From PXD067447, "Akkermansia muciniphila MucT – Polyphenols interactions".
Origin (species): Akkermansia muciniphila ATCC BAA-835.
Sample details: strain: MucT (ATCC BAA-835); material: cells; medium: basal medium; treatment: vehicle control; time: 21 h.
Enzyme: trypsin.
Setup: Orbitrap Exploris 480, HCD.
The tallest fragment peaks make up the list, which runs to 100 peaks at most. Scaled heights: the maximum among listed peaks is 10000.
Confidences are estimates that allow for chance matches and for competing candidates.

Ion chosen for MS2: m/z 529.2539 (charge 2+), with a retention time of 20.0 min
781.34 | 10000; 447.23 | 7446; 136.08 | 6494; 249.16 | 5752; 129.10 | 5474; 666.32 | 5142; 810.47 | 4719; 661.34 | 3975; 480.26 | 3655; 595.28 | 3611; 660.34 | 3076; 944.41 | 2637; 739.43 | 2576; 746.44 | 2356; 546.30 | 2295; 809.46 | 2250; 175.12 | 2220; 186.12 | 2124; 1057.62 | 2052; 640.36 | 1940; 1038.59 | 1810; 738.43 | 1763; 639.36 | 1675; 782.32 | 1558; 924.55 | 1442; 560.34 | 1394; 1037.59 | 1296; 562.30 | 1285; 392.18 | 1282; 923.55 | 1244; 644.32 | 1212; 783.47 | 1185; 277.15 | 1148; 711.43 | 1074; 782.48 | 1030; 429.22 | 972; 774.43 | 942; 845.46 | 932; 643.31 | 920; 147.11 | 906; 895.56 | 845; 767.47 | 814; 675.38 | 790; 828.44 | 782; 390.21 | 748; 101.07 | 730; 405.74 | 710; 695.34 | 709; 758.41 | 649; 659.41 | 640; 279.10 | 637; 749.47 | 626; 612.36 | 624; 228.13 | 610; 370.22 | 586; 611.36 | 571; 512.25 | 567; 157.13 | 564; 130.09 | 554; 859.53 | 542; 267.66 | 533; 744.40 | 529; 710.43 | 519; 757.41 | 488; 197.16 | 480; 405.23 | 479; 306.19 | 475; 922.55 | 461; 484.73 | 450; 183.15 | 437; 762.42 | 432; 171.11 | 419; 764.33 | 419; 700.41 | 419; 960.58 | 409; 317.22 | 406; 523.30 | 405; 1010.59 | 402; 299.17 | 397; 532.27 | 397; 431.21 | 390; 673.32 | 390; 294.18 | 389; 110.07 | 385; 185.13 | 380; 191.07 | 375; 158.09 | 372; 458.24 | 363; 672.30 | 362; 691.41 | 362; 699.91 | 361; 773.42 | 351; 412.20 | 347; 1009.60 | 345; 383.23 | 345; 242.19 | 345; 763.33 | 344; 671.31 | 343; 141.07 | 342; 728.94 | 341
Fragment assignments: [(175.12, "y1 +R"), (480.26, "y4 +GFT"), (595.28, "y5 +N[Deamidated]"), (666.32, "y6 +A"), (781.34, "y7 +D"), (944.41, "y8 +Y"), (277.15, "b2 +LY"), (392.18, "b3 +D"), (158.09, "y1-NH3"), (763.33, "y7-H2O"), (764.33, "b7-H2O"), (249.16, "a2"), (136.08, "immonium Y")]
Possible peptides:
* LYDAN[Deamidated]GFTR (99%)
Chemical formula: C47H68N12O16 | Intensity explained: 32% | Backbone bonds with an ion: 6 of 8 | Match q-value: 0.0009 | From protein: Alpha-glucan phosphorylase (Amuc_0235, B2UMC9) | Residues: 150-158 | Precursor neutral mass: 1056.493 Da | Order not fixed by the main ion series: G6-T8